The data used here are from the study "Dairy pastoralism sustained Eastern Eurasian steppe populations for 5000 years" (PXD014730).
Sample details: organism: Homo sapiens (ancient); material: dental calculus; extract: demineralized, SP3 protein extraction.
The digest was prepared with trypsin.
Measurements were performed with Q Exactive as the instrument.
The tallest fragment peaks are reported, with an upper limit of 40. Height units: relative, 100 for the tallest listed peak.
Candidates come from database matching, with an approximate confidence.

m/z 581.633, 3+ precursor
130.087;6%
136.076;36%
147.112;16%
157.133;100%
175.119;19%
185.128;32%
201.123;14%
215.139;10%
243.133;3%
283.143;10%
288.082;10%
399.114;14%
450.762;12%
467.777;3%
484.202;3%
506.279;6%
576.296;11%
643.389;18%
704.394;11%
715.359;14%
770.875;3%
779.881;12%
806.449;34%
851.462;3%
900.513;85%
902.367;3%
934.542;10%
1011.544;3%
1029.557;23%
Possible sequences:
#1 ALEGDDIEPVKTAQEK (90%)
Formula: C74H123N19O29
Theoretical neutral mass: 1741.8734 Da
Bonds covered: 7 of 15
Residues whose order the peaks leave open: A1-L2, G4-I7, P9-V10, T12-E15
Ion assignments: 147.112: y1 | 576.296: y5 | 704.394: y6 | 900.513: y8 | 450.762: y8²⁺ | 1029.557: y9 | 715.359: y13²⁺ | 779.881: y14²⁺ | 185.128: b2 | 130.087: y1-NH3 | 1011.544: y9-H2O | 506.279: y9-H2O²⁺ | 770.875: y14-H2O²⁺ | 157.133: a2 | 215.139: LE-CO internal | 243.133: LE internal | 288.082: GDD internal